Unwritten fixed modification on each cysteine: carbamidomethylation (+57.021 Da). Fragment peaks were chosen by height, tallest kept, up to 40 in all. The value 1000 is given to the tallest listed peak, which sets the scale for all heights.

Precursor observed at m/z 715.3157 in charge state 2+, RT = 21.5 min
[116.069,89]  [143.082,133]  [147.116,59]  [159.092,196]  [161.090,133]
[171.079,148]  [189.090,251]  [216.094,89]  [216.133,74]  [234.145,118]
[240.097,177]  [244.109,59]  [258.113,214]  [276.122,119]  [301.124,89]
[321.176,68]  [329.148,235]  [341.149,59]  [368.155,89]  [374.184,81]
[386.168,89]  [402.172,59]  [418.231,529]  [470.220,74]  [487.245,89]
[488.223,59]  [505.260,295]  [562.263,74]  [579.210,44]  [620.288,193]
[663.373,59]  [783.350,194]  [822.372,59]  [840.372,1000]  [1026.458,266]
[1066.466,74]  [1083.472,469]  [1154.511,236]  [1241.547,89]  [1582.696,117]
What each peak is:
234.145: y2
321.176: y3
418.231: y4
505.260: y5
620.288: y6
783.350: y7
840.372: y8
1026.458: y9
1083.472: y10
1154.511: y11
1241.547: y12
189.090: b2
276.122: b3
216.133: y2-H2O
487.245: y5-H2O
822.372: y8-H2O
171.079: b2-H2O
258.113: b3-H2O
329.148: b4-H2O
386.168: b5-H2O
161.090: a2
244.109: internal GW
159.092: W immonium
Call: STSAGWGYDSPSSK [99%]
PTMs: none
Formula: C61H88N16O24
From protein: Uncharacterized protein ECU03_1610 isoform X1 (LOC101500567, A0A1S2X9S4)
Precursor neutral mass: 1428.617 Da

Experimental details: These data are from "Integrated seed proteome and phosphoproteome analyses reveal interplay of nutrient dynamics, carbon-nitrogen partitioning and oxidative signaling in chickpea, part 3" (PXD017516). Sample from Cicer arietinum. The sample: material: seed; extract: TiO2 phosphopeptide enrichment. enzyme=trypsin. What were the spectra measured on? TripleTOF 6600.